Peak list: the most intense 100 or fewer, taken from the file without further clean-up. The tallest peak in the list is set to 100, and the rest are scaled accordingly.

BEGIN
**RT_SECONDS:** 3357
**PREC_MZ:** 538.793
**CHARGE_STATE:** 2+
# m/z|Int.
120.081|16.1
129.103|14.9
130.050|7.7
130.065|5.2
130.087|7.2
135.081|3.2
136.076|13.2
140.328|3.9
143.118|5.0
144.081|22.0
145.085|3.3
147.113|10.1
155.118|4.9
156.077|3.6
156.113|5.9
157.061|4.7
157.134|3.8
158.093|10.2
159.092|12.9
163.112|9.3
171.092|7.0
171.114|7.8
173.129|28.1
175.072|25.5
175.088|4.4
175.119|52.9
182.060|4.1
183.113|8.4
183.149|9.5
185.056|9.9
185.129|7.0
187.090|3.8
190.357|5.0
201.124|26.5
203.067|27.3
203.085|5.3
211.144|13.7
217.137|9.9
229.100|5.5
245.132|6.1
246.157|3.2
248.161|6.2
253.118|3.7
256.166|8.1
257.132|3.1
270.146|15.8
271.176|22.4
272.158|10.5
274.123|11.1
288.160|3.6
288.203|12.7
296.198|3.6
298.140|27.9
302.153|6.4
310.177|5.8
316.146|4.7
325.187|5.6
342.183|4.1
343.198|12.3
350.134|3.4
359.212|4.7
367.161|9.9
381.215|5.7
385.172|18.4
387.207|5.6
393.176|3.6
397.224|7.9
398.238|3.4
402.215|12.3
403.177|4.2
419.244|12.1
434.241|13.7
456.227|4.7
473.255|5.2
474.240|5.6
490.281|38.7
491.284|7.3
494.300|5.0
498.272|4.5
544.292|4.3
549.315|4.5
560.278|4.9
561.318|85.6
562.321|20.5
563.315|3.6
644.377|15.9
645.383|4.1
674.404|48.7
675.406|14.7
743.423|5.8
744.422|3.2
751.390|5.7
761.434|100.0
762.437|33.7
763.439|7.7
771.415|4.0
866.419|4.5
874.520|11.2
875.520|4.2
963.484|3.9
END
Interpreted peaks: 157.134 internal LA-CO; 158.093 y1-NH3; 173.129 internal SL-CO; 175.072 a2; 175.088 internal AM-CO; 175.119 y1; 183.113 internal SL-H2O; 185.056 b2-H2O; 185.129 internal LA; 201.124 internal SL; 203.067 b2; 203.085 internal AM; 217.137 internal MI-CO; 245.132 internal MI; 256.166 internal LAA; 271.176 y2-NH3; 274.123 internal AAM; 288.203 y2; 298.140 b3-H2O; 343.198 internal SLAA; 385.172 b4-H2O; 387.207 internal LAAM; 402.215 y3-NH3; 419.244 y3; 473.255 y4-NH3; 490.281 y4; 491.284 y4 13C; 544.292 y5-NH3; 561.318 y5; 562.321 y5 13C; 674.404 y6; 675.406 y6 13C; 743.423 y7-H2O; 744.422 y7-H2O 13C; 761.434 y7; 762.437 y7 13C; 763.439 y7 13C2; 874.520 y8; 875.520 y8 13C
Candidate peptides: {"DSLSLAAMIR": "almost certain"}
Modified residues: none
Elemental formula: C45H81N13O15S
Bond coverage: 8 of 9
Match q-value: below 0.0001
Source protein: Ubinuclein-2 (UBN2, Q6ZU65)
Protein positions: 320-329
Measured neutral mass: 1075.571 Da

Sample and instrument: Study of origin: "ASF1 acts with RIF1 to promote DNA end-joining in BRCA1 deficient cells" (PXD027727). The sample analysed here came from Homo sapiens. Recorded for this sample: strain: HEK293T; material: cells; genotype: overexpression of SFB-tagged ASF1A; treatment: bait: SFB-ASF1A; extract: tandem affinity purification. The protease used was trypsin. Acquisition: HCD on Q Exactive HF.